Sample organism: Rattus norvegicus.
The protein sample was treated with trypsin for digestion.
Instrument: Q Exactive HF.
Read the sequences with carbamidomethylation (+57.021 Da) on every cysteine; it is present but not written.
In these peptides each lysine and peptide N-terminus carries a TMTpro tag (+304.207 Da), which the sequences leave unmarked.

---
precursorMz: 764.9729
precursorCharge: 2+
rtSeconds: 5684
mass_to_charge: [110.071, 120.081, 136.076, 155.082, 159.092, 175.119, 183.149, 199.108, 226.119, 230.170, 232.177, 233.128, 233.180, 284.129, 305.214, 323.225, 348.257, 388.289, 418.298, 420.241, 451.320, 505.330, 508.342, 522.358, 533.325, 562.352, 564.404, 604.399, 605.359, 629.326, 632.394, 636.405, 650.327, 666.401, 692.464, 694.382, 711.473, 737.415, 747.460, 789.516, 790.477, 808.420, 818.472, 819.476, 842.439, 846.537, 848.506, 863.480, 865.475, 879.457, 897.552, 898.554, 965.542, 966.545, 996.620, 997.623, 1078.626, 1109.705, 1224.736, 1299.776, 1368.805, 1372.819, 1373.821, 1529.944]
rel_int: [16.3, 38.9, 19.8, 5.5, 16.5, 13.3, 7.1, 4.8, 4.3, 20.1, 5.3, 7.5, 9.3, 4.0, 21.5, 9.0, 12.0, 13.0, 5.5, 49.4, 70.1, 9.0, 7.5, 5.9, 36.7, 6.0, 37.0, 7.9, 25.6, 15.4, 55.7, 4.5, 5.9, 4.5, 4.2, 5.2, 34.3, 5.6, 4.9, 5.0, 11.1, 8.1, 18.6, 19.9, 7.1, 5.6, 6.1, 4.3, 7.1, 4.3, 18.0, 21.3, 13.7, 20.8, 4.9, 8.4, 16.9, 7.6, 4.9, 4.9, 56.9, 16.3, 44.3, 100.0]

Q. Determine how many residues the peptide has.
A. It has 7 residues.

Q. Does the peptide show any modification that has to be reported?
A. No, none to report.

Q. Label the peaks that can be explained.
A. 451.320 y1 +K; 564.404 y2 +L; 711.473 y3 +F; 897.552 y4 +W; 996.620 y5 +V; 1109.705 y6 +I; 420.241 b1 +D; 533.325 b2 +I; 632.394 b3 +V; 818.472 b4 +W; 965.542 b5 +F; 1078.626 b6 +L; 505.330 a2; 604.399 a3; 790.477 a4; 120.081 Imm-F; 159.092 Imm-W; 305.214 cleaved tag

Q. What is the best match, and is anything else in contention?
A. DIVWFLK, 99%

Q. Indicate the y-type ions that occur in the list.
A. y1, y2, y3, y4, y5 and y6.

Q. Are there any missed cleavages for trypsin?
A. There are none.

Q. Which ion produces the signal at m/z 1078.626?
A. m/z 1078.626, ion b6, the first 6 residues (DIVWFL), charge 1+.

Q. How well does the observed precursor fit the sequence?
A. The deviation from the calculated m/z of 764.9728 is +0.1 ppm.